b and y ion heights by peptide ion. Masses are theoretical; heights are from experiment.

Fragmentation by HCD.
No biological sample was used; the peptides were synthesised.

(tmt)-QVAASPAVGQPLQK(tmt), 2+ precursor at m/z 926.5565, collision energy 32
714.471 [100%] [y4]
686.403 [76%] [b5]
358.229 [62%] [b1]
599.371 [60%] [b4]
528.334 [51%] [b3]
457.297 [48%] [b2]
1166.709 [48%] [y9]
899.551 [41%] [y6]
376.276 [32%] [y1]
504.334 [25%] [y2]
1138.642 [24%] [b10]
953.562 [21%] [b8]
854.493 [20%] [b7]
1253.741 [19%] [y10]
1395.816 [14%] [y12]
998.620 [11%] [y7]
1324.779 [11%] [y11]
1010.583 [10%] [b9]
1494.884 [9%] [y13]
842.530 [6%] [y5]
583.858 [4%] [y9++]
1069.657 [4%] [y8]
617.418 [3%] [y3]
1348.779 [3%] [b12]
1476.837 [3%] [b13]
627.374 [1%] [y10++]
783.456 [1%] [b6]

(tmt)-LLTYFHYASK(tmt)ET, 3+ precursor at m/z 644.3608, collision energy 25
502.792 [100%] [b6++]
584.324 [63%] [b7++]
764.435 [54%] [y5]
619.842 [42%] [b8++]
867.518 [36%] [b5]
927.498 [36%] [y6]
693.398 [34%] [y4]
532.782 [25%] [y7++]
720.449 [13%] [b4]
606.366 [9%] [y3]
663.358 [8%] [b9++]
464.253 [5%] [y6++]
1004.577 [4%] [b6]
1064.557 [4%] [y7]
557.386 [3%] [b3]
343.254 [2%] [b1]
456.338 [2%] [b2]
794.914 [2%] [y11++]

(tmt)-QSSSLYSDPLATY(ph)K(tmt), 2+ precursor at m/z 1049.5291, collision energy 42
619.325 [100%] [b4]
376.276 [85%] [y1]
358.229 [82%] [b1]
1097.531 [50%] [b8]
732.409 [45%] [b5]
532.293 [35%] [b3]
1001.527 [34%] [y6]
720.353 [27%] [y3]
445.261 [26%] [b2]
791.390 [25%] [y4]
895.472 [24%] [b6]
982.504 [7%] [b7]

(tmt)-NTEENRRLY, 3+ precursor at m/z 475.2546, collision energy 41
182.081 [100%] [y1]
445.261 [73%] [b2]
344.213 [61%] [b1]
574.303 [56%] [b3]
361.209 [22%] [y5++]
703.346 [20%] [b4]
487.249 [15%] [b6++]
451.266 [14%] [y3]
425.730 [8%] [y6++]
540.775 [7%] [y8++]
817.389 [6%] [b5]
295.165 [4%] [y2]

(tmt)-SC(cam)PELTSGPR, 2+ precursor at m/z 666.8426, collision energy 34
856.452 [100%] [y8]
477.233 [80%] [b2]
703.328 [60%] [b4]
317.202 [40%] [b1]
630.357 [40%] [y6]
816.412 [40%] [b5]
917.460 [20%] [b6]
1004.492 [20%] [b7]
1016.483 [20%] [y9]
1061.513 [20%] [b8]

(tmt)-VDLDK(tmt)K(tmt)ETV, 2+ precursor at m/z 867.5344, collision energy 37
531.850 [100%] [y5++]
672.377 [80%] [b4]
444.266 [76%] [b2]
758.471 [71%] [b7++]
645.905 [61%] [y7++]
1062.692 [55%] [y5]
329.239 [33%] [b1]
693.950 [31%] [b6++]
1405.830 [28%] [y8]
1290.803 [27%] [y7]
808.995 [25%] [b8++]
703.419 [19%] [y8++]
705.434 [17%] [y4]
557.350 [14%] [b3]
1029.635 [12%] [b5]
1177.719 [10%] [y6]
589.363 [7%] [y6++]

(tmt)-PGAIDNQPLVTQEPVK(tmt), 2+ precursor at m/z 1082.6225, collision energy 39
572.397 [100%] [y3]
376.276 [84%] [y1]
455.282 [57%] [b3]
683.393 [52%] [b5]
684.408 [34%] [y10++]
925.494 [28%] [b7]
384.244 [24%] [b2]
568.366 [22%] [b4]
797.435 [21%] [b6]
701.440 [15%] [y4]
930.546 [11%] [y6]
1135.631 [7%] [b9]
475.344 [6%] [y2]
829.498 [6%] [y5]
1239.751 [5%] [y9]
1022.547 [4%] [b8]
1234.699 [4%] [b10]
1029.614 [3%] [y7]
327.223 [1%] [b1]

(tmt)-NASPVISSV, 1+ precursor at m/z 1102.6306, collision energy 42
344.213 [100%] [b1]
502.282 [69%] [b3]
415.250 [68%] [b2]
698.403 [13%] [b5]
599.335 [6%] [b4]
205.118 [4%] [y2]
292.150 [1%] [y3]
811.488 [1%] [b6]

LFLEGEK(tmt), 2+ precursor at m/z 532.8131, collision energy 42
562.340 [100%] [y3]
261.160 [66%] [b2]
376.276 [60%] [y1]
691.382 [59%] [y4]
804.466 [28%] [y5]
505.318 [18%] [y2]
374.244 [3%] [b3]

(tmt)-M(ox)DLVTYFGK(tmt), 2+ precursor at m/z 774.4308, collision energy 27
844.477 [100%] [y5]
1056.629 [85%] [y7]
492.233 [61%] [b2]
743.429 [53%] [y4]
580.366 [51%] [y3]
704.385 [51%] [b4]
433.297 [46%] [y2]
943.545 [44%] [y6]
605.317 [36%] [b3]
1171.656 [33%] [y8]
377.206 [22%] [b1]
805.433 [19%] [b5]
376.276 [18%] [y1]
968.496 [16%] [b6]
1115.564 [16%] [b7]

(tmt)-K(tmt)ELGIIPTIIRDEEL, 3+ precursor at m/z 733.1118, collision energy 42
443.792 [100%] [b4++]
500.334 [46%] [b5++]
1085.584 [38%] [y9]
358.739 [35%] [b2++]
415.281 [24%] [b3++]
556.876 [23%] [b6++]
886.576 [21%] [b4]
988.531 [9%] [y8]
999.660 [8%] [b5]
294.218 [7%] [b1++]
587.428 [7%] [b1]
655.926 [6%] [b8++]
716.471 [6%] [b2]
774.399 [6%] [y6]
661.315 [5%] [y5]
1198.668 [5%] [y10]
887.483 [4%] [y7]
1112.744 [4%] [b6]
1368.773 [4%] [y12]
829.555 [3%] [b3]
132.102 [2%] [y1]
543.295 [1%] [y9++]
605.402 [1%] [b7++]
1481.857 [1%] [y13]

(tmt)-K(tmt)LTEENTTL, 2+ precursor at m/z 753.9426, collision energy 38
587.348 [100%] [b6++]
530.326 [60%] [b5++]
637.871 [51%] [b7++]
465.805 [31%] [b4++]
233.150 [18%] [y2]
688.395 [18%] [b8++]
1173.688 [13%] [b6]
587.428 [11%] [b1]
930.602 [9%] [b4]
1059.645 [9%] [b5]
700.512 [7%] [b2]
801.560 [5%] [b3]
132.102 [4%] [y1]
1274.736 [2%] [b7]

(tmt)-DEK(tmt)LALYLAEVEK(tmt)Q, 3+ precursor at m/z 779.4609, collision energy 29
646.387 [100%] [b7++]
702.929 [98%] [b8++]
802.969 [74%] [b10++]
564.855 [72%] [b6++]
738.447 [71%] [b9++]
508.313 [44%] [b5++]
633.377 [43%] [y3]
932.525 [41%] [y6]
861.488 [30%] [y5]
732.445 [29%] [y4]
852.503 [27%] [b11++]
504.334 [26%] [y2]
1045.609 [18%] [y7]
917.024 [16%] [b12++]
345.197 [14%] [b1]
472.794 [12%] [b4++]
1208.672 [10%] [y8]
996.593 [8%] [y13++]
416.252 [5%] [b3++]
1321.756 [5%] [y9]
147.076 [3%] [y1]
474.240 [3%] [b2]
932.071 [3%] [y12++]
1128.703 [3%] [b6]
1291.766 [3%] [b7]
366.726 [2%] [y4++]
1015.619 [2%] [b5]
1095.653 [2%] [b13++]
1392.794 [2%] [y10]
1404.850 [2%] [b8]
1475.887 [2%] [b9]
431.248 [1%] [y5++]
466.766 [1%] [y6++]
523.308 [1%] [y7++]
944.582 [1%] [b4]

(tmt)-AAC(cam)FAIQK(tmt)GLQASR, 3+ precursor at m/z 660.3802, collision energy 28
674.894 [100%] [b8++]
175.119 [57%] [y1]
839.967 [53%] [y13++]
750.381 [49%] [b5]
903.011 [46%] [b13++]
759.947 [42%] [b10++]
703.405 [38%] [b9++]
823.976 [34%] [b11++]
301.207 [32%] [b1]
804.448 [29%] [y12++]
631.352 [27%] [y6]
679.344 [24%] [b4]
859.495 [24%] [b12++]
372.244 [22%] [b2]
558.838 [22%] [y8++]
650.899 [22%] [y10++]
532.275 [21%] [b3]
615.380 [19%] [y9++]
724.433 [16%] [y11++]
333.188 [15%] [y3]
262.151 [14%] [y2]
863.465 [13%] [b6]
494.809 [11%] [y7++]
461.247 [8%] [y4]